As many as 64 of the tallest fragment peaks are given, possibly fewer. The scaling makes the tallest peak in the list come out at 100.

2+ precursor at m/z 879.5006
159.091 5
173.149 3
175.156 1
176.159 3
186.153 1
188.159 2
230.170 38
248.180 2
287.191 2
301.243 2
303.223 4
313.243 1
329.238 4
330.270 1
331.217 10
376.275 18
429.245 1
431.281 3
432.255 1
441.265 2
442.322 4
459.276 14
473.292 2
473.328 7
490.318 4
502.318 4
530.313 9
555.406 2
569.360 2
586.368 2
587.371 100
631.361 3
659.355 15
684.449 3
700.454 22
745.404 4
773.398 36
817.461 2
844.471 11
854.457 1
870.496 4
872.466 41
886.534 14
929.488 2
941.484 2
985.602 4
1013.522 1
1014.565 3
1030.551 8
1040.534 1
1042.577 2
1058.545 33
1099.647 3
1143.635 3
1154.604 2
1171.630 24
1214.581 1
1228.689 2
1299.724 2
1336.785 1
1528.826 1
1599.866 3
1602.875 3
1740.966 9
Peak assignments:
ion	m/z
y(1)	376.275
y(2)	490.318
y(3)	587.371
y(4)	700.454
y(5)	886.534
y(6)	985.602
y(7)	1099.647
y(8)	1228.689
y(9)	1299.724
b(1)	331.217
b(2)	459.276
b(3)	530.313
b(4)	659.355
b(5)	773.398
b(6)	872.466
b(7)	1058.545
b(8)	1171.630
y(2)-NH3	473.292
y(3)-H2O	569.360
b(2)-H2O	441.265
b(6)-H2O	854.457
b(7)-H2O	1040.534
b(8)-NH3	1154.604
a(1)	303.223
a(2)	431.281
a(3)	502.318
a(4)	631.361
a(5)	745.404
a(6)	844.471
a(7)	1030.551
a(8)	1143.635
precursor-H2O++	870.496
imm W	159.091
intact tag	230.170
Best candidate: [+229.1629]-TQAENVWLPNK[+229.1629], almost certain, 99%
Formula: C74[13C]8H130N18[15N]2O22
Calculated monoisotopic mass: 1756.9878 Da
Matched intensity: 86%
Backbone bonds with an ion: 10 of 10
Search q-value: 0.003
Order taken from the database: none

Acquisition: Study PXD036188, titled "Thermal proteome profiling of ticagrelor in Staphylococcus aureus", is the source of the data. The sample material stems from Staphylococcus aureus. Conditions of this sample: tmt mix: ticagrelor doses and temperatures (2D thermal proteome profiling). Protease for the digest: trypsin. MS used: Q Exactive.